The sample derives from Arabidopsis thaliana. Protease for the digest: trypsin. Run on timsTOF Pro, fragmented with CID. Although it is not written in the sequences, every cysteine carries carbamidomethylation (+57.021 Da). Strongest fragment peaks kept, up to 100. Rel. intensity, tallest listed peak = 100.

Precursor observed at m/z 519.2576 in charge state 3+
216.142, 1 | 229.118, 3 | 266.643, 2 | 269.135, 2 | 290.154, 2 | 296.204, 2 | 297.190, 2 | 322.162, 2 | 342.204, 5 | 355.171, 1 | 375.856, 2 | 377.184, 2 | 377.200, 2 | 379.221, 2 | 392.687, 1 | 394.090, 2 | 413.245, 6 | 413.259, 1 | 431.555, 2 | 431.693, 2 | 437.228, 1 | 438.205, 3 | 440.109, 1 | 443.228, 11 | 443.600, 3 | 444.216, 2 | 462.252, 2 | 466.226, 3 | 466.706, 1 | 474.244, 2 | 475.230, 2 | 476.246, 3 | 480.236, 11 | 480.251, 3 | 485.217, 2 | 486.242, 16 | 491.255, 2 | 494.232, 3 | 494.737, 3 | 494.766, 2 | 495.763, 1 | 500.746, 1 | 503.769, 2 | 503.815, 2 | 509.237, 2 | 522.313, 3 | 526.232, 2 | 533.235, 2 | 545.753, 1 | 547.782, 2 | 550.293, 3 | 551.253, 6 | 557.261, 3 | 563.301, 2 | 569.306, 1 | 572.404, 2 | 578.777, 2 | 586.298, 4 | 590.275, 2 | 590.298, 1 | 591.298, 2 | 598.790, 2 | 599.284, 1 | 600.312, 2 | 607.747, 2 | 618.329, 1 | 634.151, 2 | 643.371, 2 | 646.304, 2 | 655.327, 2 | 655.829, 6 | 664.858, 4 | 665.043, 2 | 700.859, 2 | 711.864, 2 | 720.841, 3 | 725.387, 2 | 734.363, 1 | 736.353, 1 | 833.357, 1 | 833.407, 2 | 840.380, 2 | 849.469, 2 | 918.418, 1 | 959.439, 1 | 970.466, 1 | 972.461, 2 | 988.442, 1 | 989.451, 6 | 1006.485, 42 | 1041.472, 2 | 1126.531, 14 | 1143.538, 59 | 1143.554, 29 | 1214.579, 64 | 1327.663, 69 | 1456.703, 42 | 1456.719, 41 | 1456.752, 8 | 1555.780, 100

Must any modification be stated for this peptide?
The answer is no.

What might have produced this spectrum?
VELAHGGRGQSSSDR
Certainty: 99%

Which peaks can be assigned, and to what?
229.118 -> b(2) | 266.643 -> b(5)-H2O++ | 290.154 -> y(2) | 342.204 -> b(3) | 377.184 -> y(3) | 413.245 -> b(4) | 438.205 -> y(8)-NH3++ | 443.228 -> y(13)+++ | 466.226 -> y(9)-H2O++ | 466.706 -> y(9)-NH3++ | 475.230 -> y(9)++ | 486.242 -> y(14)+++ | 494.737 -> y(10)-H2O++ | 494.766 -> b(10)-NH3++ | 522.313 -> a(5) | 533.235 -> y(5)-H2O | 550.293 -> b(5) | 551.253 -> y(5) | 590.298 -> b(12)++ | 598.790 -> y(12)-H2O++ | 599.284 -> y(12)-NH3++ | 655.327 -> y(13)-H2O++ | 655.829 -> y(13)-NH3++ | 988.442 -> y(10)-H2O | 989.451 -> y(10)-NH3 | 1006.485 -> y(10) | 1126.531 -> y(11)-NH3 | 1143.538 -> y(11) | 1214.579 -> y(12) | 1327.663 -> y(13) | 1456.703 -> y(14) | 1555.780 -> parent